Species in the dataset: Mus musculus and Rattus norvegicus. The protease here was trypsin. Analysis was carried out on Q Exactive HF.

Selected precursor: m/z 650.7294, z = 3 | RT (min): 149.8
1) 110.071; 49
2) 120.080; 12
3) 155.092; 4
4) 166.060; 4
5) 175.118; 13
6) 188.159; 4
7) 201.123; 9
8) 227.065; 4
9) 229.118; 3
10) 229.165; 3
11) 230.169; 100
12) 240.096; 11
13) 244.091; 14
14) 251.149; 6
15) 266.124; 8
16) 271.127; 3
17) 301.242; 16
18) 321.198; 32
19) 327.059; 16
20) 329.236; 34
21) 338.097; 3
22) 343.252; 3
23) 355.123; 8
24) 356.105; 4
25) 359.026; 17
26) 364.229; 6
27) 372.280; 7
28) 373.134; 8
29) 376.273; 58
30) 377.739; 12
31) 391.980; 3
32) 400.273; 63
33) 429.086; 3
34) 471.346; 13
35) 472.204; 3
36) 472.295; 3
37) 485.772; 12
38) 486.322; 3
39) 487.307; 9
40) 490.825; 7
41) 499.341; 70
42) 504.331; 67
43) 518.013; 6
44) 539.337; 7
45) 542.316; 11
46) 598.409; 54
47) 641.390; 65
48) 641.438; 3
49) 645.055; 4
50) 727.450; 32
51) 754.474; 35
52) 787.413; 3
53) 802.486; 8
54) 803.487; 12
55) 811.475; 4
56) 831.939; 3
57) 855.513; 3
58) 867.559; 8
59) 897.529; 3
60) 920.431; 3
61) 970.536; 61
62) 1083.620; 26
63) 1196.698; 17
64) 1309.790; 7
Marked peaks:
110.07 imm(H)
201.12 int(VE-CO)
229.12 int(VE)
230.17 tag ion
244.09 int(QD)
251.15 int(IH)
266.12 int(HQ)
301.24 a1
321.20 y3++
329.24 b1
355.12 int(EQD-H2O)
372.28 a2
373.13 int(EQD)
376.27 y1
377.74 y4++
400.27 b2
471.35 a3
472.20 int(VEQD)
486.32 y2-H2O
487.31 y2-NH3
490.83 y6++
499.34 b3
504.33 y2
539.34 y7-H2O++
598.41 b4
641.39 y3
645.06 p-NH3+++
727.45 b5
754.47 y4
811.48 y12++
855.51 b6
867.56 y5
970.54 b7
1083.62 b8
1196.70 b9
1309.79 b10
Peptide call: [TMT6plex]-VAVVEQDLIIHQK[TMT6plex]
Probability: 99%
Not ruled out: none close
Modified residues: a TMT 6/10/11-plex tag on the N-terminus and a TMT 6/10/11-plex tag on K13
Theoretical neutral mass: 1949.1715 Da
Matched intensity: 84%
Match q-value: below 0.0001
Measured neutral mass: 1949.166 Da